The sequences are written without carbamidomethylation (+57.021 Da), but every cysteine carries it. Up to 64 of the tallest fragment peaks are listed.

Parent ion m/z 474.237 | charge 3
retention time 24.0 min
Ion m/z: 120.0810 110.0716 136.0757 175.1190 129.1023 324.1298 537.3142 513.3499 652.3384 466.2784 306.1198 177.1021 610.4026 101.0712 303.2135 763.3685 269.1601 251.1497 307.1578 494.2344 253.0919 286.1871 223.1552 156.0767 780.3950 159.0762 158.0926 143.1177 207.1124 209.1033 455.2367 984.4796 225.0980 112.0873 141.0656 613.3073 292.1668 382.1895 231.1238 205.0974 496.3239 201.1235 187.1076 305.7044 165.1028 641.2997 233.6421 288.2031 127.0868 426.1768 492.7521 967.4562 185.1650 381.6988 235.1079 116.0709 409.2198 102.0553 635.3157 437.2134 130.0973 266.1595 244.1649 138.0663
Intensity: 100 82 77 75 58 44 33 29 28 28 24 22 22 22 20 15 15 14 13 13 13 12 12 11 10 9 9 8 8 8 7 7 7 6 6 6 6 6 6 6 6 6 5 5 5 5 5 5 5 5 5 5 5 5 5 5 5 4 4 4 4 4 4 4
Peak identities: Q immonium 101.0712 | H immonium 110.0716 | R-NH3 immonium 112.0873 | F immonium 120.0810 | Y immonium 136.0757 | y1-NH3+ 158.0926 | a2+ 159.0762 | y1+ 175.1190 | GF-CO internal 177.1021 | GF internal 205.0974 | AY-CO internal 207.1124 | HI-CO internal 223.1552 | DH-CO internal 225.0980 | y3++ 233.6421 | AY internal 235.1079 | HI internal 251.1497 | DH internal 253.0919 | y4++ 269.1601 | y2-NH3+ 286.1871 | YK internal 292.1668 | y2+ 303.2135 | b3-H2O+ 306.1198 | b3+ 324.1298 | y6-H2O++ 381.6988 | y6-NH3++ 382.1895 | a4+ 409.2198 | b4+ 437.2134 | y7-H2O++ 455.2367 | y3+ 466.2784 | y8++ 492.7521 | b5+ 494.2344 | y4+ 537.3142 | a6+ 613.3073 | y5-NH3+ 635.3157 | b6+ 641.2997 | y5+ 652.3384 | y6-NH3+ 763.3685 | y6+ 780.3950 | y8-NH3+ 967.4562 | y8+ 984.4796
Possible sequences:
- ADHIGFQDAYKR, probability 99%
Chemical formula: C63H93N19O19 | Theoretical neutral mass: 1419.6895 Da | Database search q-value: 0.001 | Neutral mass: 1419.689 Da | Cleavage: one end was not made by the enzyme | Order not fixed by the main ion series: A1-H3

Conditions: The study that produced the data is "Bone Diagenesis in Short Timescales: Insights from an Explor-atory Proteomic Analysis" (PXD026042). Source organism: Rattus rattus. Sample details: material: limb bone; extract: acid-insoluble guanidine hydrochloride extract. Proteolytic enzyme: trypsin. These spectra were measured on Q Exactive HF.